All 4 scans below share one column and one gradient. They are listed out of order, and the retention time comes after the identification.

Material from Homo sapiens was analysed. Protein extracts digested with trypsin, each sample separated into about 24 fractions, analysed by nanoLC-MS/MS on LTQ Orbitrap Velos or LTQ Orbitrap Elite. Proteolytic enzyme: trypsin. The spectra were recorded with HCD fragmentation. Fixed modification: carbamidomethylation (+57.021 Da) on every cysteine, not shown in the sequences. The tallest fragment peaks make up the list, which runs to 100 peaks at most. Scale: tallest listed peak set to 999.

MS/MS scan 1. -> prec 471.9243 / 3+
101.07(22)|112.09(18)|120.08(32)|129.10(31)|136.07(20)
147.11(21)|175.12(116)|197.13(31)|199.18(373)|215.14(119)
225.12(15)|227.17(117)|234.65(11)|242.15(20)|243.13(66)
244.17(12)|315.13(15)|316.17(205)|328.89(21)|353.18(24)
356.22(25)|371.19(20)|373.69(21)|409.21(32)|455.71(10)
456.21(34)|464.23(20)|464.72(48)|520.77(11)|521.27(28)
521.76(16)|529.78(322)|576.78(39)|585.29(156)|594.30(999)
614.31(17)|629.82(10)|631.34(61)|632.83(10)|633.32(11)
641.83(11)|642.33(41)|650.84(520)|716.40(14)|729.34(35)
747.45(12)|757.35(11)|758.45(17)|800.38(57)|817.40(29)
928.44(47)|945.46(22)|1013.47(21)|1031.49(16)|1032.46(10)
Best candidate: LLEIQADYHRR
Estimated probability: 0.99
Interpreted peaks: 101.07 is immonium Q, 112.09 is immonium R-17, 136.07 is immonium Y, 175.12 is y1, 199.18 is a2, 215.14 is int. LE-28, 225.12 is int. LE-18, 227.17 is b2, 234.65 is y3^2, 242.15 is int. IQ, 243.13 is int. LE, 315.13 is int. QAD, 316.17 is y4^2, 353.18 is int. EIQ-18, 356.22 is b3, 371.19 is int. EIQ, 373.69 is y5^2, 409.21 is y6^2, 464.23 is y7-18^2, 464.72 is y7-17^2, 520.77 is y8-18^2, 521.27 is y8-17^2, 529.78 is y8^2, 585.29 is y9-18^2, 594.30 is y9^2, 614.31 is y4-17, 631.34 is y4, 641.83 is y10-18^2, 642.33 is y10-17^2, 650.84 is y10^2, 729.34 is y5-17, 800.38 is y6-17, 817.40 is y6, 928.44 is y7-17, 945.46 is y7
Retention time: 73.3 min

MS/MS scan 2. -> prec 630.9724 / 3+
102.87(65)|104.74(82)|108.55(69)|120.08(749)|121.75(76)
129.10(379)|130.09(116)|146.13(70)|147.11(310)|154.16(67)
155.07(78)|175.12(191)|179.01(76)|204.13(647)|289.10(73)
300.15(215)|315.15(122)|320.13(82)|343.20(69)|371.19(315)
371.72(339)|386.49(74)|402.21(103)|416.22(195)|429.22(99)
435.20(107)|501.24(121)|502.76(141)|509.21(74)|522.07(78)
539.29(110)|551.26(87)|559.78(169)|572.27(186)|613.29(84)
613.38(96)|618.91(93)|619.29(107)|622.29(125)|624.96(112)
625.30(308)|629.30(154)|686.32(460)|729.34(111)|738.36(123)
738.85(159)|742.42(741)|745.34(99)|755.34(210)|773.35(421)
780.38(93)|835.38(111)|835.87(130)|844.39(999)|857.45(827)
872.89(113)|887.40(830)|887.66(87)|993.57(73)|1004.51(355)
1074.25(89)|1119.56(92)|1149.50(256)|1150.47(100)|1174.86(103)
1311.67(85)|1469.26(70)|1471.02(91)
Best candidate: ERNTAGGSNFDGLRPN(+0.98)GK
Estimated probability: 0.98
Interpreted peaks: 120.08 is immonium F, 129.10 is y1-18, 130.09 is y1-17, 147.11 is y1, 204.13 is y2, 315.15 is b6^2, 320.13 is int. FDG, 371.72 is y7^2, 416.22 is y4, 429.22 is y8^2, 435.20 is b9-18^2, 501.24 is b4, 502.76 is y9^2, 551.26 is y10-17^2, 559.78 is y10^2, 572.27 is b5, 624.96 is prec-18^3, 625.30 is prec-17^3, 629.30 is b6, 686.32 is b7, 729.34 is b14-18^2, 738.36 is b14^2, 742.42 is y7, 755.34 is b8-18, 773.35 is b8, 835.38 is b16-18^2, 835.87 is b16-17^2, 844.39 is b16^2, 857.45 is y8, 872.89 is b17^2, 887.40 is b9, 1004.51 is y9, 1149.50 is b11
Retention time: 65.4 min

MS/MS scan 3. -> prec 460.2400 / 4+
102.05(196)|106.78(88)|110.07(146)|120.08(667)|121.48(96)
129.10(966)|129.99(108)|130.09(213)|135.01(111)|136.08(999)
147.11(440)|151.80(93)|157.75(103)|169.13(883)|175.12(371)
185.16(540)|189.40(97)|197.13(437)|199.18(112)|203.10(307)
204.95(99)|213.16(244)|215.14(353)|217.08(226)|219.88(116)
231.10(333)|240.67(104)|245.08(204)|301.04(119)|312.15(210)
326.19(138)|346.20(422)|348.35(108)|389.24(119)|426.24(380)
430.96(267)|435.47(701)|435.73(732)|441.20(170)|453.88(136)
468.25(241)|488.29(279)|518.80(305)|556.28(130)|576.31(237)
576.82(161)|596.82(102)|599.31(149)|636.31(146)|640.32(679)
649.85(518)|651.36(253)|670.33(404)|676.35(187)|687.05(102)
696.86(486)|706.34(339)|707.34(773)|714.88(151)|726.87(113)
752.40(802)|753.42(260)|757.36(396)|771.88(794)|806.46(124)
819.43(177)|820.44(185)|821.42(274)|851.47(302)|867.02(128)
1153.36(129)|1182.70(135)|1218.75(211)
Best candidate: VPVDEFDGKVTYGQKR
Estimated probability: 0.99
Interpreted peaks: 102.05 is immonium E, 120.08 is immonium F, 136.08 is immonium Y, 169.13 is a2, 175.12 is y1, 197.13 is b2, 312.15 is int. PVD, 326.19 is y5^2, 346.20 is y9^3, 426.24 is y7^2, 435.47 is y15^4, 435.73 is y15^4 isotope, 441.20 is int. PVDE, 488.29 is y4, 518.80 is y9^2, 576.31 is y10^2, 649.85 is y11^2, 651.36 is y5, 752.40 is y6, 771.88 is y13^2, 821.42 is y14^2, 851.47 is y7
Retention time: 75.7 min

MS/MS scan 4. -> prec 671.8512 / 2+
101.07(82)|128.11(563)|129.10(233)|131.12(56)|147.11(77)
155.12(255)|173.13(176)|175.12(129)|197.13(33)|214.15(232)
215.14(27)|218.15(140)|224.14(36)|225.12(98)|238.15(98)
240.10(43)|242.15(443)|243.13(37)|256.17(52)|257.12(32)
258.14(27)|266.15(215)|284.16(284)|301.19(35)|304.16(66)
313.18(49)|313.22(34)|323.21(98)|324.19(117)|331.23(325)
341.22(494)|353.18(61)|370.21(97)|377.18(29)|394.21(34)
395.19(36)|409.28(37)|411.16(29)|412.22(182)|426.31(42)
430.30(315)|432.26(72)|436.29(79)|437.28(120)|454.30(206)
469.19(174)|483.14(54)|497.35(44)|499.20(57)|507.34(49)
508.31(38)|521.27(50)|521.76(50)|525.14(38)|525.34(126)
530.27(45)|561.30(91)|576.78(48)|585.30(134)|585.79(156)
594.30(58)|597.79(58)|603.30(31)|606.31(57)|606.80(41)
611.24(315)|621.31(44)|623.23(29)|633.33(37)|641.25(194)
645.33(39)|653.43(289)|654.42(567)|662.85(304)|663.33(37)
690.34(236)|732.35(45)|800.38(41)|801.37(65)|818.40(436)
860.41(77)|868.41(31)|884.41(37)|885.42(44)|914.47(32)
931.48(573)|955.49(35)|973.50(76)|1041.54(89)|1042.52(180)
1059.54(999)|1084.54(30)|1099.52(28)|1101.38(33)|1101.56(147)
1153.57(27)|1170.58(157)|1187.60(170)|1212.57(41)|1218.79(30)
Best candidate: (+42.01)-LQQLQEEKER
Estimated probability: 0.99
Interpreted peaks: 101.07 is immonium Q, 128.11 is a1, 175.12 is y1, 214.15 is int. QL-28, 242.15 is int. QL, 256.17 is a2, 257.12 is int. QQ, 258.14 is int. EK, 266.15 is b2-18, 284.16 is b2, 304.16 is y2, 370.21 is int. QQL, 394.21 is b3-18, 395.19 is b3-17, 412.22 is b3, 432.26 is y3, 521.27 is y8-18^2, 521.76 is y8-17^2, 530.27 is y8^2, 561.30 is y4, 585.30 is y9-18^2, 585.79 is y9-17^2, 594.30 is y9^2, 662.85 is prec-18^2, 663.33 is prec-17^2, 690.34 is y5, 800.38 is y6-18, 801.37 is y6-17, 818.40 is y6, 931.48 is y7, 1041.54 is y8-18, 1042.52 is y8-17, 1059.54 is y8, 1170.58 is y9-17, 1187.60 is y9
Retention time: 65.7 min